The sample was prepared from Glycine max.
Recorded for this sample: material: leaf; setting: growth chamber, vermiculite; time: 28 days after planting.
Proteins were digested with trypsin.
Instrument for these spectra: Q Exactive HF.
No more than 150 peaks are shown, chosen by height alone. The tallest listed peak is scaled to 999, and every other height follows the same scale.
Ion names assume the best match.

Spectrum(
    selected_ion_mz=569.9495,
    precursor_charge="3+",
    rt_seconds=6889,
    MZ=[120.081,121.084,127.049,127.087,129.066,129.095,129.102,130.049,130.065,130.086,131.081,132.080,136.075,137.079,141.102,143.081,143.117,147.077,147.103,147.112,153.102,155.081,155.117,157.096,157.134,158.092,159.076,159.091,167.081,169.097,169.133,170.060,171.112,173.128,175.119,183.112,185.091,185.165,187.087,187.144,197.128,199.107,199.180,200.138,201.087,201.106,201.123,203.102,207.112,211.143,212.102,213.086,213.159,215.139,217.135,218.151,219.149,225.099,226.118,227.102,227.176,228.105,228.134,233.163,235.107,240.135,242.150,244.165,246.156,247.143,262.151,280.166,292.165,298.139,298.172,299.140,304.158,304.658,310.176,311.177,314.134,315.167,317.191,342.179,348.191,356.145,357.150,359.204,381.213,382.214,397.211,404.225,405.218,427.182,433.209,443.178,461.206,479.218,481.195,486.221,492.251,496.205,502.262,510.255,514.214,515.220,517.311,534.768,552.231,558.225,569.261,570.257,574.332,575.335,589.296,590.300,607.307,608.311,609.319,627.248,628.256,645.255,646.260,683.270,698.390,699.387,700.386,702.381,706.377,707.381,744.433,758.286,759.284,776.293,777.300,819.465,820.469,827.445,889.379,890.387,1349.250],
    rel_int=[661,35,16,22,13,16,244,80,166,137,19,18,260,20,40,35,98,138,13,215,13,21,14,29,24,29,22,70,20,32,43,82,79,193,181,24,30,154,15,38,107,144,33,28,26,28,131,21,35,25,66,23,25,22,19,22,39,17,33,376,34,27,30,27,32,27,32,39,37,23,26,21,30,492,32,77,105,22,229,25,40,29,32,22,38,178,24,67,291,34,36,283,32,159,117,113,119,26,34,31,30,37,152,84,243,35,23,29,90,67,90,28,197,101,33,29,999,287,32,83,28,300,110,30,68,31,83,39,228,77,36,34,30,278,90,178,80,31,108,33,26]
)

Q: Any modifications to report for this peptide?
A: The answer is no.

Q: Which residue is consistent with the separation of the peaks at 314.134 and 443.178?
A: Spacing 129.044 -> glutamate (E), residue mass 129.043.

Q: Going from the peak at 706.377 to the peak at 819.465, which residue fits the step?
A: With a residue mass of 113.084, leucine or isoleucine (L/I) matches the gap of 113.088.

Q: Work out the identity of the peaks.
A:
y1	147.112
y2	310.176
y3	381.213
y4	510.255
y5	607.307
y5^2	304.158
y6	706.377
y7	819.465
b2	185.091
b3	314.134
b4	443.178
b5	514.214
b6	645.255
b7	776.293
b8	889.379
y1-H2O	129.102
y1-NH3	130.086
y2-H2O	292.165
y2-NH3^2	147.077
y5-H2O	589.296
b2-H2O	167.081
b5-H2O	496.205
b6-H2O	627.248
b7-H2O	758.286
a2	157.096
a5	486.221
internal PEA	298.139
internal PEE	356.145
internal VPEA	397.211
internal PEEA	427.182
internal PEEAM	558.225
immonium Y	136.075
immonium Y 13C	137.079
internal PEA 13C	299.140
y5^2 13C	304.658
y2 13C	311.177
internal PEE 13C	357.150
y3 13C	382.214
b5 13C	515.220
y5 13C	608.311
y5 13C2	609.319
b6-H2O 13C	628.256
b6 13C	646.260
y6 13C	707.381
b7-H2O 13C	759.284
b7 13C	777.300
y7 13C	820.469
b8 13C	890.387

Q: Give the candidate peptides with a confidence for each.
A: SPEEAMMILVPEAYK (prob. 99%)